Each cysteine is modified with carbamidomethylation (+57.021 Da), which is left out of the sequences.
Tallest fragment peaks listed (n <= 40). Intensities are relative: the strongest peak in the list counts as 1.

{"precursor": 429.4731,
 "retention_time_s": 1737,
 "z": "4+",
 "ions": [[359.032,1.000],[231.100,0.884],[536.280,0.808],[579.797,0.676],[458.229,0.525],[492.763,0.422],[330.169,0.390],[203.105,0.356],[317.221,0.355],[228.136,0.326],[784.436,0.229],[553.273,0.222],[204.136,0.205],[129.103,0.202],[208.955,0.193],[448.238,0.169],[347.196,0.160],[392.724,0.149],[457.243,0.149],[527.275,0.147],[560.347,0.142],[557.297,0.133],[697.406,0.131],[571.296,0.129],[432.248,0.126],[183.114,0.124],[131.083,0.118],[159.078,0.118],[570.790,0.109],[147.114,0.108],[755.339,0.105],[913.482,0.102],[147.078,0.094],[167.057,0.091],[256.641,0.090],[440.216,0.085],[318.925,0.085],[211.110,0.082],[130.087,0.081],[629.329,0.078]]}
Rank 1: TEVQVSSAESHKDLGK
Reliability: confident, 99%
Modifications: none
Molecular formula: C71H119N21O28
Precursor error: +5.8 ppm
Share of listed intensity explained: 77%
Bond coverage: 14 of 15
Protein match: Platelet endothelial cell adhesion molecule (PECAM1, P16284)
Neutral mass: 1713.863 Da
Fragment assignments: {"147.114": "y1+", "204.136": "y2+", "317.221": "y3+", "432.248": "y4+", "560.347": "y5+", "697.406": "y6+", "784.436": "y7+", "392.724": "y7++", "913.482": "y8+", "457.243": "y8++", "492.763": "y9++", "536.280": "y10++", "579.797": "y11++", "629.329": "y12++", "231.100": "b2+", "330.169": "b3+", "458.229": "b4+", "557.297": "b5+", "129.103": "y1-H2O+", "130.087": "y1-NH3+", "448.238": "y8-H2O++", "527.275": "y10-H2O++", "570.790": "y11-H2O++", "440.216": "b4-H2O+", "203.105": "a2+", "131.083": "internal-SA-CO", "159.078": "internal-SA", "228.136": "internal-VQ", "571.296": "y11-H2O++ 13C"}

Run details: This sample is of Homo sapiens origin. Which fragmentation method? HCD.